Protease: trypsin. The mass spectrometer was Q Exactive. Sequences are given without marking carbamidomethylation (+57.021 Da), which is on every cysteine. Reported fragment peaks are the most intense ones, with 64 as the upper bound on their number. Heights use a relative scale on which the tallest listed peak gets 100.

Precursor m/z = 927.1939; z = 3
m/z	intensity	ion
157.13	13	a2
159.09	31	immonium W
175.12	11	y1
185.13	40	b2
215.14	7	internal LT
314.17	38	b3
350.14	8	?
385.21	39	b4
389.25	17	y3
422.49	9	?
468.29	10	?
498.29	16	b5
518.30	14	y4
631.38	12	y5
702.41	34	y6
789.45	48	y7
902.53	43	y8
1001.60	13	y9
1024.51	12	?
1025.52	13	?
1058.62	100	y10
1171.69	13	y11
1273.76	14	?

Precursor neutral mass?
The calculation (m/z − 1.00728) × 3 returns 2778.560 Da.

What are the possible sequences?
ALEAINTDPVWLALTLGVISALETLR (prob. 99%)

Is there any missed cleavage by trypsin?
None present.

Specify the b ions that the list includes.
b2, b3, b4 and b5.

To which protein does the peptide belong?
Fucoxanthin chlorophyll a/c protein-LI818 clade (Lhcx6_1, B5YLU3, Thalassiosira pseudonana), residues 103 to 128.